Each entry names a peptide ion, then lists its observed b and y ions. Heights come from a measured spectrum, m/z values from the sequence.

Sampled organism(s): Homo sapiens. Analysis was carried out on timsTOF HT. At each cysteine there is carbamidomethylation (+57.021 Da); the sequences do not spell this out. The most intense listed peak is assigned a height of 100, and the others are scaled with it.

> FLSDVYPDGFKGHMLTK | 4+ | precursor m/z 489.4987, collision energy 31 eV
-----
add_peak(248.160, 100.00) [y2]
add_peak(261.160, 42.48) [b2]
add_peak(361.245, 42.48) [y3]
add_peak(615.819, 38.18) [y11++]
add_peak(686.365, 19.90) [y6]
add_peak(1133.577, 15.59) [y10]
-----

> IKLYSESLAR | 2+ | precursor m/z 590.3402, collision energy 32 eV
-----
add_peak(355.270, 42.16) [b3]
add_peak(446.272, 20.63) [y4]
add_peak(662.347, 100.00) [y6]
add_peak(825.410, 13.00) [y7]
add_peak(938.494, 40.80) [y8]
add_peak(1066.589, 24.22) [y9]
-----

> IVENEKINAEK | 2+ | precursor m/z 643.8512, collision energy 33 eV
-----
add_peak(276.155, 100.00) [y2]
add_peak(585.288, 38.38) [b5]
add_peak(826.467, 62.65) [b7]
add_peak(831.457, 42.43) [y7]
add_peak(945.500, 31.32) [y8]
add_peak(1074.543, 63.62) [y9]
-----

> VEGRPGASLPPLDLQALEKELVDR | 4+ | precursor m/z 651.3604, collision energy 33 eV
-----
add_peak(389.214, 74.46) [y3]
add_peak(482.764, 75.93) [b10++]
add_peak(631.341, 52.54) [y5]
add_peak(657.375, 22.63) [y11++]
add_peak(701.888, 89.79) [b14++]
add_peak(714.888, 100.00) [y12++]
add_peak(754.384, 27.00) [b8]
add_peak(759.436, 31.40) [y6]
add_peak(819.957, 61.33) [y14++]
add_peak(867.468, 51.81) [b9]
add_peak(868.483, 48.90) [y15++]
add_peak(888.479, 45.26) [y7]
add_peak(1072.600, 70.07) [y9]
-----

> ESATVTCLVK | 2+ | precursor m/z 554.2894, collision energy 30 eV
-----
add_peak(246.181, 12.21) [y2]
add_peak(359.265, 18.47) [y3]
add_peak(519.296, 21.30) [y4]
add_peak(620.344, 100.00) [y5]
add_peak(719.412, 65.33) [y6]
add_peak(820.460, 55.66) [y7]
add_peak(891.497, 25.56) [y8]
add_peak(978.529, 15.91) [y9]
-----

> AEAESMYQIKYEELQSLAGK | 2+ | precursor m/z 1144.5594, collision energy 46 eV
-----
add_peak(388.255, 87.50) [y4]
add_peak(1023.445, 100.00) [b9]
add_peak(1137.579, 77.29) [y10]
add_peak(1265.674, 65.92) [y11]
add_peak(1378.758, 32.96) [y12]
-----

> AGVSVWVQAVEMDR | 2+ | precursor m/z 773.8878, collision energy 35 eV
-----
add_peak(550.229, 31.49) [y4]
add_peak(649.297, 32.06) [y5]
add_peak(827.441, 32.06) [b8]
add_peak(848.393, 100.00) [y7]
add_peak(898.478, 27.08) [b9]
add_peak(947.461, 29.83) [y8]
add_peak(1133.541, 50.83) [y9]
add_peak(1319.641, 40.89) [y11]
-----

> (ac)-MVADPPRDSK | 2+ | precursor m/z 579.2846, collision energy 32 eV
-----
add_peak(234.145, 86.28) [y2]
add_peak(273.127, 52.44) [b2]
add_peak(344.164, 54.05) [b3]
add_peak(602.326, 37.92) [y5]
add_peak(699.378, 100.00) [y6]
add_peak(814.405, 23.39) [y7]
add_peak(885.442, 50.00) [y8]
add_peak(924.424, 58.89) [b8]
-----

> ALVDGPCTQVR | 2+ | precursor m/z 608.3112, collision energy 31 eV
-----
add_peak(185.128, 56.45) [b2]
add_peak(274.187, 54.59) [y2]
add_peak(284.197, 61.33) [b3]
add_peak(399.224, 81.01) [b4]
add_peak(402.246, 49.68) [y3]
add_peak(456.245, 54.00) [b5]
add_peak(503.294, 37.43) [y4]
add_peak(663.324, 68.70) [y5]
add_peak(760.377, 100.00) [y6]
add_peak(817.398, 96.92) [y7]
add_peak(932.425, 93.85) [y8]
add_peak(1031.494, 48.46) [y9]
add_peak(1041.503, 23.93) [b10]
-----